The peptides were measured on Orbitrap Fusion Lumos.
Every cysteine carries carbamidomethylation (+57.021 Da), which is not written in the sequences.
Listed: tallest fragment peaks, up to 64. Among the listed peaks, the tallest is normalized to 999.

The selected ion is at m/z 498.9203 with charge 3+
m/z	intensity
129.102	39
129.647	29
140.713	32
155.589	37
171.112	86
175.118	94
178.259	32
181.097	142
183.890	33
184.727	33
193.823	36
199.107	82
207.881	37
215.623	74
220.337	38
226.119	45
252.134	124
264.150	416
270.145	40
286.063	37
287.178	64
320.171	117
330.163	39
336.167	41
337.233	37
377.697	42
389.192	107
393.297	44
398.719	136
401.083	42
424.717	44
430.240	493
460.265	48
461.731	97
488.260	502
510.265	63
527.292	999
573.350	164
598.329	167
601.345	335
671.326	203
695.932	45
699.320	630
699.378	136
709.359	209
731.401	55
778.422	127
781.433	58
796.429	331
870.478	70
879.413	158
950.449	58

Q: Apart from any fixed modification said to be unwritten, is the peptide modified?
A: Yes - phosphorylation on S3.

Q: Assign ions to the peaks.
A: 175.118 is y1 +R, 430.240 is y4 +PSA, 215.623 is y4(2+), 527.292 is y5 +P, 264.150 is y5(2+), 598.329 is y6 +A, 699.378 is y7 +T, 796.429 is y8 +P, 398.719 is y8(2+), 320.171 is b2 +RY, 699.320 is b5 +S(ph)VI, 510.265 is y5-NH3, 778.422 is y8-H2O, 389.192 is b3-H3PO4, 488.260 is b4-H3PO4, 601.345 is b5-H3PO4, 879.413 is b7-H2O, 870.478 is b8-H3PO4, 950.449 is b8-H2O, 671.326 is a5, 171.112 is internal-PT-CO, 181.097 is internal-PT-H2O, 199.107 is internal-PT, 252.134 is internal-PTA-H2O, 270.145 is internal-PTA

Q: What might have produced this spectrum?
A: RYS(ph)VIPTAPPSAR, 0.99